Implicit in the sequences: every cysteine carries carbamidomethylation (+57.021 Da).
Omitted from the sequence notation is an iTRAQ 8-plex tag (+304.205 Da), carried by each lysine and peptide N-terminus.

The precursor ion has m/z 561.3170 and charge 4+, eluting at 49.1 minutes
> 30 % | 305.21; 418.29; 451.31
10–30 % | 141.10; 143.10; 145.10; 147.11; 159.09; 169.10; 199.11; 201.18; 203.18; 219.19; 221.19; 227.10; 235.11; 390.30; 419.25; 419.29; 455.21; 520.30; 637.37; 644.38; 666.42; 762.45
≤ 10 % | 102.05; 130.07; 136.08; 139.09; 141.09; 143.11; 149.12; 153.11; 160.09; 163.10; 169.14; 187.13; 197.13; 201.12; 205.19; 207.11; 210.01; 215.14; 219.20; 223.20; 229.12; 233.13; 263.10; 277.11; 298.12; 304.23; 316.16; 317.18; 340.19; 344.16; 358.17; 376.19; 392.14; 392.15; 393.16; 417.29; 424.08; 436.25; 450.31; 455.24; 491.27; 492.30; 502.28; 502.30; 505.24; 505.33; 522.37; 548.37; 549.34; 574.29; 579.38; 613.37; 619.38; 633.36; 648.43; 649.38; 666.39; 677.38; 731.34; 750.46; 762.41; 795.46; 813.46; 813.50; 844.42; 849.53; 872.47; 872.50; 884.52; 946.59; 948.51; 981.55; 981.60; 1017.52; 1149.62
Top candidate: IPELDFEIPAFSQK (prob. 99%)
Elemental formula: C91[13C]14H164N22[15N]2O29
Calculated mass: 2241.2506 Da
Precursor mass error: -5.2 ppm
Explained intensity: 32%
From protein: Zinc finger protein ZPR1 (Zpr1, Q62384)
Residues: 127-140
Observed mass: 2241.239 Da
Order taken from the database: P2-E3, L4-D5, F6-I8, A10-F11
Ion assignments: 451.31 (y1) | 579.38 (y2) | 666.42 (y3) | 884.52 (y5) | 981.55 (y6) | 418.29 (b1) | 644.38 (b3) | 872.50 (b5) | 649.38 (y3-NH3) | 795.46 (y4-H2O) | 677.38 (y9-NH3++) | 390.30 (a1) | 316.16 (int(PAF)) | 340.19 (int(PEL)) | 376.19 (int(LDF)) | 455.21 (int(PELD)) | 305.21 (intact tag)

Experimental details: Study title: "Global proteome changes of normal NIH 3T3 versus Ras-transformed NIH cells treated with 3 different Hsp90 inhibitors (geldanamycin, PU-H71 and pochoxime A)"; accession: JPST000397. Source organism: Mus musculus. Recorded for this sample: material: cultured fibroblast cells; time: 24 h treatment; medium: DMEM with 10% fetal bovine serum; mixed in run: normal NIH-3T3 and Ras-transformed NIH-3T3 cells treated with vehicle (DMSO), geldanamycin, PU-H71 or pochoxime A. Protein cleavage by trypsin. Instrument = TripleTOF 5600.